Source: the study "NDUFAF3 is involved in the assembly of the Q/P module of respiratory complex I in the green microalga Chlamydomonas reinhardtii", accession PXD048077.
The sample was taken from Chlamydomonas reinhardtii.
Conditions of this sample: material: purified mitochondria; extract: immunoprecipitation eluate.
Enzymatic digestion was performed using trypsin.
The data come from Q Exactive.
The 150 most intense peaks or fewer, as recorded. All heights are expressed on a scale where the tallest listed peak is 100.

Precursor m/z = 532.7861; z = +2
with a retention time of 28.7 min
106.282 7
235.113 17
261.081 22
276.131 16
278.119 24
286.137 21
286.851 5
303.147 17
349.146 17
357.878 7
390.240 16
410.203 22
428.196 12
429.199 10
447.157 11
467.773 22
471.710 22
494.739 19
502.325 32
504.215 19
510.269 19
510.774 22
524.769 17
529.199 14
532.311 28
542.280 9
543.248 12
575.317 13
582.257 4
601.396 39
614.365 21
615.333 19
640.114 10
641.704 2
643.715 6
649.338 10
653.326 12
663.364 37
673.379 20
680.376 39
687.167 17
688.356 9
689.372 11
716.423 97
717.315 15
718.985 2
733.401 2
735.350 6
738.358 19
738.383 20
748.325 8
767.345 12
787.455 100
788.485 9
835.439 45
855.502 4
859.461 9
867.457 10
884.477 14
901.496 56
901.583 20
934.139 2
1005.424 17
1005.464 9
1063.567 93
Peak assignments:
| m/z | ion |
|---|---|
| 502.33 | y4 |
| 601.40 | y5 +V |
| 716.42 | y6 +D |
| 787.46 | y7 +A |
| 901.50 | y8 +N |
| 278.12 | b2 +YN |
| 349.15 | b3 +A |
| 884.48 | y8-NH3 |
| 447.16 | b4-NH3 |
Candidates:
- YNADVIELK (confident, 99%)
Modified residues: none
Molecular formula: C48H77N11O16
Theoretical neutral mass: 1063.5550 Da
Mass error: +2.5 ppm
Matched intensity: 30%
Bond coverage: 5 of 8
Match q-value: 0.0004
Precursor neutral mass: 1063.558 Da